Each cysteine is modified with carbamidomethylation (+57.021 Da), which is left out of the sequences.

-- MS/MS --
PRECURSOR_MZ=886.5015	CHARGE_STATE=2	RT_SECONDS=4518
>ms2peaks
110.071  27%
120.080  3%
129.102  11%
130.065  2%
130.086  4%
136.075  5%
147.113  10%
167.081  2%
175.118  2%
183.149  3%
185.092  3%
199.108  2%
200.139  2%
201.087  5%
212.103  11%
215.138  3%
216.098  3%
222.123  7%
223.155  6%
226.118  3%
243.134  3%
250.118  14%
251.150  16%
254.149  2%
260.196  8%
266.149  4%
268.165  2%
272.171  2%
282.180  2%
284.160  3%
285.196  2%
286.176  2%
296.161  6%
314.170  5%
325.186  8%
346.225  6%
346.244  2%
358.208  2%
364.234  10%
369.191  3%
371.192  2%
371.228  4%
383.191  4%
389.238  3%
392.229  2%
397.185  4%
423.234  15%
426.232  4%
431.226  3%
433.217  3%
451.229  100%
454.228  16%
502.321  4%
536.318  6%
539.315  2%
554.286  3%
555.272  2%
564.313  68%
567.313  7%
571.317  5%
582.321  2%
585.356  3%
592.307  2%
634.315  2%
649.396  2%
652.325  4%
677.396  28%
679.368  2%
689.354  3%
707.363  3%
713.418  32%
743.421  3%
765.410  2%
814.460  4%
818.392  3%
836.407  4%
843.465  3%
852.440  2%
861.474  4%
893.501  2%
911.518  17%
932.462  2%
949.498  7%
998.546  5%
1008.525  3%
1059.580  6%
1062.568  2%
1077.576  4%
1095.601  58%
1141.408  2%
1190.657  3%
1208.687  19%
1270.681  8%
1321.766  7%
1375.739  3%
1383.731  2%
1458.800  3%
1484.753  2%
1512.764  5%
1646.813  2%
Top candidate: [Acetyl]-ASLHLLPSPTPNLEIK
Confidence in the match: high, 99%
Precursor error: +0.3 ppm
Cleavages seen: 13 of 15
Source protein: Retinal dehydrogenase 2 (ALDH1A2, O94788)
Taxon: Homo sapiens
Precursor neutral mass: 1770.988 Da
Assignments: 110.071 = imm(H), 129.102 = y1-H2O, 130.086 = y1-NH3, 147.113 = y1, 167.081 = internal PS-H2O, 185.092 = internal PS, 199.108 = internal PT, 201.087 = b2, 212.103 = internal PN, 215.138 = internal LE-CO, 223.155 = internal LH-CO, 243.134 = internal LE, 251.150 = internal LH, 260.196 = y2, 286.176 = a3, 296.161 = b3-H2O, 314.170 = b3, 325.186 = internal PNL, 364.234 = internal LHL, 371.228 = y3-H2O, 383.191 = internal PSPT, 389.238 = y3, 423.234 = a4, 426.232 = internal TPNL, 433.217 = b4-H2O, 451.229 = b4, 454.228 = internal PNLE, 502.321 = y4, 536.318 = a5, 564.313 = b5, 567.313 = internal PNLEI, 652.325 = internal PTPNLE, 677.396 = b6, 713.418 = y6, 814.460 = y7, 843.465 = b8-H2O, 861.474 = b8, 893.501 = y8-H2O, 911.518 = y8, 998.546 = y9, 1059.580 = b10, 1095.601 = y10, 1208.687 = y11, 1270.681 = b12, 1321.766 = y12

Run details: Species: Homo sapiens. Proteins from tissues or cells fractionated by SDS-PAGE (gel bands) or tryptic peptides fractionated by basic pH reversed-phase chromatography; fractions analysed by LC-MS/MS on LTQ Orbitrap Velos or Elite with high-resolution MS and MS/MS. Sample conditions: clinical group: histologically normal; time: adult; material: prostate; extract: basic reversed-phase peptide fractionation; method: basic reversed-phase fractionation, LTQ Orbitrap Elite; fraction: 23. Fragmentation | HCD.